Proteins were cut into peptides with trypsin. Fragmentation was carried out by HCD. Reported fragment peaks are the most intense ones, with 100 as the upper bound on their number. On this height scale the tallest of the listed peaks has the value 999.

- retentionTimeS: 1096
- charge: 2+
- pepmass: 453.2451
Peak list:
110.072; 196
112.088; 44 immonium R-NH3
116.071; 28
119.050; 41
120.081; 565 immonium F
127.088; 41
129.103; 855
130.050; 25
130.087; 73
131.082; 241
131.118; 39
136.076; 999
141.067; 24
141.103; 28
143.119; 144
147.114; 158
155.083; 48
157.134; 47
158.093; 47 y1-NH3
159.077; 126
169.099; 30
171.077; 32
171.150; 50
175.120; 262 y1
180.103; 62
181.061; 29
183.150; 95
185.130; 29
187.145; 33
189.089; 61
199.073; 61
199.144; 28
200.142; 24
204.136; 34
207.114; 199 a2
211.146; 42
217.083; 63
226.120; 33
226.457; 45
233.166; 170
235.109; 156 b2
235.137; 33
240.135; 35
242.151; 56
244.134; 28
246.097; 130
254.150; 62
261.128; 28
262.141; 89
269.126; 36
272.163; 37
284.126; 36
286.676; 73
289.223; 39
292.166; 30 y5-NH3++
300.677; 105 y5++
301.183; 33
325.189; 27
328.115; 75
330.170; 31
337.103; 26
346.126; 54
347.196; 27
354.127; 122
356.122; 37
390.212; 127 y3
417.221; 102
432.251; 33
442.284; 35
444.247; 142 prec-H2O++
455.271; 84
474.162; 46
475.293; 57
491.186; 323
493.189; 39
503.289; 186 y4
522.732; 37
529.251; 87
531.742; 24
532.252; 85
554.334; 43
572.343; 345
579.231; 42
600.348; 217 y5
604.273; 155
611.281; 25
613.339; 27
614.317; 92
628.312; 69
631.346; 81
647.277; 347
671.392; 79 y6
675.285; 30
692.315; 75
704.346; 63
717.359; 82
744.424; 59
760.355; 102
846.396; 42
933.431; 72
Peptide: FSAPLQSR 0.60; AYAPIASGR 0.05
Precursor neutral mass: 904.476 Da